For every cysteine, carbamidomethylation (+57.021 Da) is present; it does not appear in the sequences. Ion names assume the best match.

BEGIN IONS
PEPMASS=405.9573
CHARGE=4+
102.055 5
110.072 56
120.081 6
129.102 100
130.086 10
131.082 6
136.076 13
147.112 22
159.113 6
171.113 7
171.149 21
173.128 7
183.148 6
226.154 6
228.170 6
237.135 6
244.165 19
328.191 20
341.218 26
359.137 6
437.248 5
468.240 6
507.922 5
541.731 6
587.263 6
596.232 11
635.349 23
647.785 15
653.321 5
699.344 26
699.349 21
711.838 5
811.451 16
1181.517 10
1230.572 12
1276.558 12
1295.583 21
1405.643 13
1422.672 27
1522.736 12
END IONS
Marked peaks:
y1 +K	147.112
y2 +P	244.165
y3 +P	341.218
y3++	171.113
y6 +PM(ox)N	699.349
y8++ +VH	468.240
y11++ +EDD	647.785
y12 +K	1422.672
y12++	711.838
y13+++ +V	507.922
y1-H2O	129.102
y1-NH3	130.086
y2-H2O	226.154
y4-H2O	437.248
y6-CH4SO	635.349
y11-CH4SO	1230.572
y11-H2O	1276.558
y12-NH3	1405.643
a2	171.149
internal VK	228.170
internal VH	237.135
internal PM(ox)N	359.137
imm(E)	102.055
imm(H)	110.072
Best match: VVKEDDVHPM(ox)NPPK, 99%
Chemical formula: C70H113N19O23S
Intensity explained: 71%
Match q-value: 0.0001
Precursor neutral mass: 1619.800 Da

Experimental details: Sampled organism(s): Danio rerio. Recorded for this sample: material: larval heads. Digestion: trypsin. Data acquired on Q Exactive. Multiply charged fragments may be listed at their singly charged m/z, since the data were charge-deconvoluted.